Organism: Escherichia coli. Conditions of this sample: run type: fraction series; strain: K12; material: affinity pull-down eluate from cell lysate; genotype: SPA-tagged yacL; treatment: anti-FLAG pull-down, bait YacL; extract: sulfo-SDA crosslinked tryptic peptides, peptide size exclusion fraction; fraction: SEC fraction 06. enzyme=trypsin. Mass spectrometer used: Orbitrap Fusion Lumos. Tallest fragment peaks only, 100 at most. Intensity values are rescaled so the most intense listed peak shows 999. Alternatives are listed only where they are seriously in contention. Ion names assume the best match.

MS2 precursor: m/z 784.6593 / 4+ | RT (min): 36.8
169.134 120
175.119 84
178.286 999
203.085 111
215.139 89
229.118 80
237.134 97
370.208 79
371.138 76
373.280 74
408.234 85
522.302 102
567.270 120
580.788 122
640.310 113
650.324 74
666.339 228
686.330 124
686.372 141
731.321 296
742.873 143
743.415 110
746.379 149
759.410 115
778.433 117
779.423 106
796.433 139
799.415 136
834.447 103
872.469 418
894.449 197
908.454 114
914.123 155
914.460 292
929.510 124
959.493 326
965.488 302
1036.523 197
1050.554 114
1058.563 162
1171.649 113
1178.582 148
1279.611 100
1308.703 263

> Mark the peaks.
{"y3": 373.28, "y7^2": 370.21, "y8": 796.43, "y9": 959.49, "y10": 1058.56, "y11": 1171.65, "y12": 1308.70, "y17^2": 872.47, "y20^2": 1050.55, "b2": 203.09, "b5": 567.27, "b6": 666.34, "b7": 779.42, "b8": 894.45, "b9": 965.49, "b10": 1036.52, "b12": 1279.61, "b12^2": 640.31, "b18^2": 914.46, "internal ID": 229.12, "internal HV": 237.13}

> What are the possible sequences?
AMVQHVIDAANELGAAHVHLVYGHGGDLLK
Confidence in the match: secure

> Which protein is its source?
Bifunctional protein GlmU (glmU, P0ACC8), residues 34 to 63.

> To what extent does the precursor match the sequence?
The error is -0.1 ppm, given a calculated m/z of 784.6594.

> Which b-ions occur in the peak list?
b2, b5, b6, b7, b8, b9, b10, b12 and b18.

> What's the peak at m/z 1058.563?
The ion y10 gives the peak at m/z 1058.563; it corresponds to the last 10 residues (VYGHGGDLLK), charge 1+.